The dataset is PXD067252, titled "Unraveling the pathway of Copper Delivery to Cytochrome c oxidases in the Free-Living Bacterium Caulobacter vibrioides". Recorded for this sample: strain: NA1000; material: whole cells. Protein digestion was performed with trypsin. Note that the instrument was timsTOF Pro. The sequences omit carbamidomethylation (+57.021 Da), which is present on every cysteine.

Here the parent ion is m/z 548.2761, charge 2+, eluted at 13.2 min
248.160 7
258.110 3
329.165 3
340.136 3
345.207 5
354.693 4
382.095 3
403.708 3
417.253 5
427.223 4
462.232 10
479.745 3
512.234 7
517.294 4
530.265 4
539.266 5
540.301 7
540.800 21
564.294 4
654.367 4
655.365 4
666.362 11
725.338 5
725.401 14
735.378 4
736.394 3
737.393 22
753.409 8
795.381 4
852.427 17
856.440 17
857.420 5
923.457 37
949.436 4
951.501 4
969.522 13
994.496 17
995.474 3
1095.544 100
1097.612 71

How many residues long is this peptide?
10 residues in total.

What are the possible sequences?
{"TAADAARYEK": "99%"}

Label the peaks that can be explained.
1095.544: precursor | 923.457: y8 | 737.393: y6 | 852.427: y7 | 994.496: y9 | 666.362: y5 | 462.232: y8^2 | 539.266: precursor-18^2 | 949.436: b9 | 329.165: b7^2 | 258.110: int(AAD)

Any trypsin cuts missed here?
1 left uncut: after R7.

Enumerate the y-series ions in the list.
y5, y6, y7, y8 and y9.